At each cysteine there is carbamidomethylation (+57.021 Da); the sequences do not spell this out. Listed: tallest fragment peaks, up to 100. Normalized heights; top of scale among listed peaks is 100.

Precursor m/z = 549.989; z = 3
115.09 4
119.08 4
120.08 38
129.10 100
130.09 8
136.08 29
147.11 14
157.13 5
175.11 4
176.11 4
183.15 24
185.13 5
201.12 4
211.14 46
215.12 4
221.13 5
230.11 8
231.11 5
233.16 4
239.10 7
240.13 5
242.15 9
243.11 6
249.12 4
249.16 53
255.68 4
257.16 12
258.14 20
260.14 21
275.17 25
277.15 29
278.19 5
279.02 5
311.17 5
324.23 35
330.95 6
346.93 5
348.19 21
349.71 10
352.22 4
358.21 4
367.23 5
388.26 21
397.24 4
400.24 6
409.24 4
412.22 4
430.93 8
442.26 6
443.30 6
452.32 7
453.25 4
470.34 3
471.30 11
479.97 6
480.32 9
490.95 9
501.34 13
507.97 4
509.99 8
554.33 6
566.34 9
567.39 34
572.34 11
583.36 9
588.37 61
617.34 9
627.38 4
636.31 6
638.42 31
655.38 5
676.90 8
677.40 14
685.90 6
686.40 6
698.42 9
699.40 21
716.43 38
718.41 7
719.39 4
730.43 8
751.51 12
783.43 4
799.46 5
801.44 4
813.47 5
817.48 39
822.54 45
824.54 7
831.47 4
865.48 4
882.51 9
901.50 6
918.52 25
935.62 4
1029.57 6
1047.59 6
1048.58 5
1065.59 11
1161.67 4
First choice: MKPLIFTTQSLIQK
Probability correct: 99%
Lower-ranked matches: none found
Mods: none
Molecular formula: C76H130N18O20S
Theoretical neutral mass: 1646.9429 Da
Matched intensity: 50%
Cleavages seen: 10 of 13
From protein: Coiled-coil domain-containing protein 110 (CCDC110, Q8TBZ0)
Protein's organism: Homo sapiens
Marked peaks:
ion	m/z
immonium F	120.08
y1-18	129.10
y1-17	130.09
y1	147.11
b2-17	243.11
y2-18	257.16
y2-17	258.14
b2	260.14
y2	275.17
int PLI	324.23
y6-18^2+	349.71
y3	388.26
y7-18^2+	400.24
y7^2+	409.24
int KPLI	452.32
b4-17	453.25
int PLIF	471.30
y4	501.34
b5-17	566.34
b5	583.36
y5	588.37
y12-18^2+	685.90
y12-17^2+	686.40
y6-18	698.42
y6-17	699.40
y6	716.43
b6	730.43
y7-18	799.46
b7-18	813.47
y7	817.48
b7	831.47
y8-17	901.50
y8	918.52
y9-18	1047.59
y9	1065.59

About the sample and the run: The biological material was derived from Homo sapiens. Peptides were produced with trypsin as the protease. Fragmentation was carried out by HCD.